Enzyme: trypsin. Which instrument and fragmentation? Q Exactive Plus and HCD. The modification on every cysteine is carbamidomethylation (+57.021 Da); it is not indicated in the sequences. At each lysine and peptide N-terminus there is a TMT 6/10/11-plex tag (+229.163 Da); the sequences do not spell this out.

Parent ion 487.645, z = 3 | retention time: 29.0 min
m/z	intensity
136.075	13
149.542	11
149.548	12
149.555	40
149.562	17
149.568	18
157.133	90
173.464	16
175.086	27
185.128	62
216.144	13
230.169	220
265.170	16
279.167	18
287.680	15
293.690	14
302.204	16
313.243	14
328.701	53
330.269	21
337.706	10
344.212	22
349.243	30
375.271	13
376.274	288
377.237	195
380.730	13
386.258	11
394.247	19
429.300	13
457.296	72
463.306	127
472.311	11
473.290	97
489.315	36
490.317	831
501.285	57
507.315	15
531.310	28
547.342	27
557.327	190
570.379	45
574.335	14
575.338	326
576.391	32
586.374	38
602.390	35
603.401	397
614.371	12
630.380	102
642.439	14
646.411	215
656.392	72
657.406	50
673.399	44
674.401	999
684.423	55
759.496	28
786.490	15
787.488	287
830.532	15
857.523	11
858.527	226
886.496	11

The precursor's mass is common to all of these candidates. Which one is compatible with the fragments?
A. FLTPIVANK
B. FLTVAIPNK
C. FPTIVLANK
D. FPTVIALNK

Answer: D

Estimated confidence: very high, 99%
Marked peaks:
157.13	int(IA-CO)
185.13	int(IA)
230.17	intact tag
293.69	y(3)-NH3++
302.20	y(3)++
349.24	a(1)+
376.27	y(1)+
377.24	b(1)+
473.29	y(2)-NH3+
490.32	y(2)+
547.34	a(3)+
557.33	b(3)-H2O+
575.34	b(3)+
586.37	y(3)-NH3+
603.40	y(3)+
646.41	a(4)+
656.39	b(4)-H2O+
657.41	y(4)-NH3+
674.40	b(4)+
759.50	a(5)+
787.49	b(5)+
830.53	a(6)+
858.53	b(6)+